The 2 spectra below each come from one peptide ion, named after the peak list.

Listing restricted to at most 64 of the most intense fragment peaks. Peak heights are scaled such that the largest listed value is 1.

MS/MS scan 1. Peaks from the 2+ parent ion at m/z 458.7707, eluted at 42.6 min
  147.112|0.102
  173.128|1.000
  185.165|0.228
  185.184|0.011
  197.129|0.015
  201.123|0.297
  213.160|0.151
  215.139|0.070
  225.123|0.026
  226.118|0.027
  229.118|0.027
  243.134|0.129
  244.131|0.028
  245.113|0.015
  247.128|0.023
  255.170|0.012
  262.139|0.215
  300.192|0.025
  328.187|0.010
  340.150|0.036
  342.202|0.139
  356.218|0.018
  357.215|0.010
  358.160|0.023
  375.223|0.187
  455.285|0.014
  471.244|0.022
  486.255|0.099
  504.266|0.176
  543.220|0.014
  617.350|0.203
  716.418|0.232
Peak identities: a(2)+ = 173.128, b(2)+ = 201.123, y(6)+ = 716.418, internal LV-CO = 185.165, y(2)+ = 262.139, y(5)+ = 617.350, y(3)+ = 375.223, y(4)+ = 504.266, internal LV = 213.160, internal VIE = 342.202, internal IE = 243.134, y(1)+ = 147.112, y(4)-H2O+ = 486.255, internal IE-CO = 215.139, internal ELD-H2O = 340.150, y(2)-H2O+ = 244.131, internal LD = 229.118, internal IE-H2O = 225.123, b(3)+ = 300.192, internal ELD = 358.160, internal IELD = 471.244, internal IEL = 356.218, y(2)-NH3+ = 245.113, internal LVIE = 455.285, y(3)-H2O+ = 357.215
Sequence: SLVIELDK
Confidence in the match: 0.99

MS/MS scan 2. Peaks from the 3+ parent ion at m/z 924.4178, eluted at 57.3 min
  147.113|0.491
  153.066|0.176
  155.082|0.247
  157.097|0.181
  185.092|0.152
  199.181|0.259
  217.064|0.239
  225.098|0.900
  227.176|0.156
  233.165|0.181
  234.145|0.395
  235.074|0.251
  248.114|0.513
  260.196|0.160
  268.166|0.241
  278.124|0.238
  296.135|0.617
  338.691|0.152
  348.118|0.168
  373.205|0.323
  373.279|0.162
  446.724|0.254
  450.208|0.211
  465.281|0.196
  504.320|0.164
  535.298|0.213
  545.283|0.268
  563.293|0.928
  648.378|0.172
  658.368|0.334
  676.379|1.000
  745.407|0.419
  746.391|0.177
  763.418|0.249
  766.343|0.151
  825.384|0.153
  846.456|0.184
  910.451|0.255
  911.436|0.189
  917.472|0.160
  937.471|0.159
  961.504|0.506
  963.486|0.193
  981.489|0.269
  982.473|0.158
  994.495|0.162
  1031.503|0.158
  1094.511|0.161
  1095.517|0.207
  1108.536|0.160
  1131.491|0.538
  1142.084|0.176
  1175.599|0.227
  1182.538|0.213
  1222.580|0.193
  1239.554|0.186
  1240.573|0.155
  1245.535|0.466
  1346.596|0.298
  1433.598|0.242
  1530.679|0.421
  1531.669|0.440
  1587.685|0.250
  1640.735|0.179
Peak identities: b(7)+ = 676.379, b(6)+ = 563.293, b(2)+ = 225.098, b(3)+ = 296.135, y(1)+ = 147.113, b(8)-H2O+ = 745.407, y(2)+ = 234.145, b(7)-H2O+ = 658.368, b(8)-H2O++ = 373.205, b(10)+ = 981.489, b(6)-H2O+ = 545.283, internal LL-CO = 199.181, b(9)+ = 910.451, b(9)-H2O++ = 446.724, internal SM[+15.9949] = 235.074, b(8)+ = 763.418, internal PG = 155.082, internal PGL = 268.166, internal SM[+15.9949]-H2O = 217.064, b(3)-H2O+ = 278.124, b(12)+ = 1182.538, a(6)+ = 535.298, b(5)+ = 450.208, b(11)+ = 1095.517, b(10)-H2O+ = 963.486, internal PS-CO = 157.097, a(7)+ = 648.378, internal LL = 227.176, b(7)++ = 338.691, internal PS = 185.092
Sequence: HSAPGLLSM[+15.9949]ANSGPSTNGCQFFITCSK
Confidence in the match: 0.90
From protein: Peptidyl-prolyl cis-trans isomerase H (PPIH, O43447)
Organism: Homo sapiens

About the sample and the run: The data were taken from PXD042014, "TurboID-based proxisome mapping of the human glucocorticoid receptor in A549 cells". Sample origin: Homo sapiens. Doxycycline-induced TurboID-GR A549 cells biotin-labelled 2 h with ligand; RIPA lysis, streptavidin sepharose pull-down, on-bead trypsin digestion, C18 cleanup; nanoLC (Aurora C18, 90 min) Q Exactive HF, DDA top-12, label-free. Sample conditions: strain: A549; material: cells; extract: streptavidin pull-down of biotinylated proteins. The digesting enzyme was trypsin. Instrument used: Q Exactive HF. Fragmentation used: HCD.